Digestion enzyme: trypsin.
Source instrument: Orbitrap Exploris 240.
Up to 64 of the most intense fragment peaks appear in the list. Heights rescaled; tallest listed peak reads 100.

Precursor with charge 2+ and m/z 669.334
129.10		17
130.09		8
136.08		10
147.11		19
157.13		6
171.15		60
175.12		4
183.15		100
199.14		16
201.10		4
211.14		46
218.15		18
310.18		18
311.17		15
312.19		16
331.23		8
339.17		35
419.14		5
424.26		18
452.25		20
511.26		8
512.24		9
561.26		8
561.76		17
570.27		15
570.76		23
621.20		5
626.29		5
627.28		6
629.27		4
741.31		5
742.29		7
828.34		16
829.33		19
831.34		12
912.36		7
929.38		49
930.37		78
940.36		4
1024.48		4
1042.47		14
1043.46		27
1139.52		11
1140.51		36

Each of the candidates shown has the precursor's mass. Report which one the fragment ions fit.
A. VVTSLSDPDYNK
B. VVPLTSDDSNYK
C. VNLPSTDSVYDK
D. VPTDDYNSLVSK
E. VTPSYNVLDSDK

Candidate B. The b and y ions that match come to 4 for A, 11 for B, 2 for C, 1 for D and 1 for E.

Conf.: near certain
Interpreted peaks:
129.10	y(1)-H2O+
130.09	y(1)-NH3+
136.08	imm(Y)
147.11	y(1)+
171.15	a(2)+
199.14	b(2)+
310.18	y(2)+
312.19	internal PLT
511.26	y(4)+
561.26	y(10)-H2O++
561.76	y(10)-NH3++
570.27	y(10)++
626.29	y(5)+
741.31	y(6)+
828.34	y(7)+
912.36	y(8)-NH3+
929.38	y(8)+
1042.47	y(9)+
1139.52	y(10)+